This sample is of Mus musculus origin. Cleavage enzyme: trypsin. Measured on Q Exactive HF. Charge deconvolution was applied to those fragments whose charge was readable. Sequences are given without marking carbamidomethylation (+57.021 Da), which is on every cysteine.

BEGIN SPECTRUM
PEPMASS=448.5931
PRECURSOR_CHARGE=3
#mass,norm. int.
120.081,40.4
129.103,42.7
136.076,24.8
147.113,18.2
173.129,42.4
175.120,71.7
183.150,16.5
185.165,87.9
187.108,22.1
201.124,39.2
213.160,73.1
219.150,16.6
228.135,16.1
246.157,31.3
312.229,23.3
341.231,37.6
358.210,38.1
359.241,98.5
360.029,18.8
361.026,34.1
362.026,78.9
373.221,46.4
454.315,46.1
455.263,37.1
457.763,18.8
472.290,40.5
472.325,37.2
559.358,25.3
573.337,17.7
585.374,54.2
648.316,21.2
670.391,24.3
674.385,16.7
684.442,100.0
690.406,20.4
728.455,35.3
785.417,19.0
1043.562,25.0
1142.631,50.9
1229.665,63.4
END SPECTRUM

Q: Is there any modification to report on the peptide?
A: Yes, specifically deamidation on N7.

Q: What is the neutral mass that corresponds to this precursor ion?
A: Neutral mass = 3 × (m/z − 1.00728) = 1342.757 Da.

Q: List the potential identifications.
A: RIALTDN[+0.9840]SLIAR
Confidence: 99%

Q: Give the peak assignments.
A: y1 at 175.120, b4-NH3(2+) at 219.150, y2 at 246.157, b3 at 341.231, y3 at 359.241, b4 at 454.315, y4 at 472.325, y5 at 559.358, b6 at 670.391, y6 at 674.385, b7 at 785.417

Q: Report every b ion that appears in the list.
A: b3, b4, b6 and b7.

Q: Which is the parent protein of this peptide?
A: Large ribosomal subunit protein uL30 (Rpl7, P14148), residues 188 to 199.

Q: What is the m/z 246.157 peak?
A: The ion y2 gives the peak at m/z 246.157; it corresponds to the last 2 residues (AR), charge 1+.